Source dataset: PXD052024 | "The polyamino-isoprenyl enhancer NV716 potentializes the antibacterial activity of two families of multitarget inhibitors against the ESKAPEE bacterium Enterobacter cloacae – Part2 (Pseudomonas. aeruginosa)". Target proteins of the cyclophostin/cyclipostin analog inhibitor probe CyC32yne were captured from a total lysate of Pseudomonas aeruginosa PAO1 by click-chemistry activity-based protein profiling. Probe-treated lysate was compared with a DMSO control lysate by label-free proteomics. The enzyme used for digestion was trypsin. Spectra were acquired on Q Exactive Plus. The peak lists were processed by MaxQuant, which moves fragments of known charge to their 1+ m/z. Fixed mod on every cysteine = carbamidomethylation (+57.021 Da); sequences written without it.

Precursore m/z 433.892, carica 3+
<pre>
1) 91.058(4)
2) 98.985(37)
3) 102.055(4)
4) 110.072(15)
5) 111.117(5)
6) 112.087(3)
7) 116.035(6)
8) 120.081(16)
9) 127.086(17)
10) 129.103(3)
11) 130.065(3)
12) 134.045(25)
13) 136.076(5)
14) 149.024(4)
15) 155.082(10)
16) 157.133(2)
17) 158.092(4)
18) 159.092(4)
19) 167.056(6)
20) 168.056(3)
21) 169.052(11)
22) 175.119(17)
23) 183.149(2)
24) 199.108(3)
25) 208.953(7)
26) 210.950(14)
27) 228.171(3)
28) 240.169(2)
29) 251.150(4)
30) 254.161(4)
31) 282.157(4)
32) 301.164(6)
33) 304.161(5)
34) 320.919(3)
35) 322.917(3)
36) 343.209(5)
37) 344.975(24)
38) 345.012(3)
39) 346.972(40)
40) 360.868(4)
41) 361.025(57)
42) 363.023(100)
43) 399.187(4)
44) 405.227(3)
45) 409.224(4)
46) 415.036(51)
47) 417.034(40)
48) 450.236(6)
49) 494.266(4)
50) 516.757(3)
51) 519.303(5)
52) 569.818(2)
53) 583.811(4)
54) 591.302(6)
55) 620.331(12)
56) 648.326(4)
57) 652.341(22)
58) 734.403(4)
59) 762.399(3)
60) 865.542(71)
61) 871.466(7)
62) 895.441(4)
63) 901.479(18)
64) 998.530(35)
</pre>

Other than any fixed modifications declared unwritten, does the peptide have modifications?
None.

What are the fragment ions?
y1 at 134.05, y4 at 399.19, y6 at 652.34, y8 at 895.44, y9^2 at 516.76, b2 at 155.08, b4 at 405.23, b6 at 648.33, b8 at 901.48, b9 at 998.53, b11^2 at 583.81, y1-H2O at 116.04, a2 at 127.09, a3 at 240.17, a6 at 620.33, internal PRPPA at 519.30, internal PIHGW at 591.30, imm(H) at 110.07, imm(R-NH3) at 112.09, imm(W) at 159.09

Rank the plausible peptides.
GPIHGWPRPPAD
Assignment confidence: 0.99
Alternatives: none close

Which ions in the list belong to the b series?
b2, b4, b6, b8, b9 and b11.

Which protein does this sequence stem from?
Amidase (aam_2, A0A0F6RUT0), residues 453 to 464 (other genes whose proteins hold it: 8).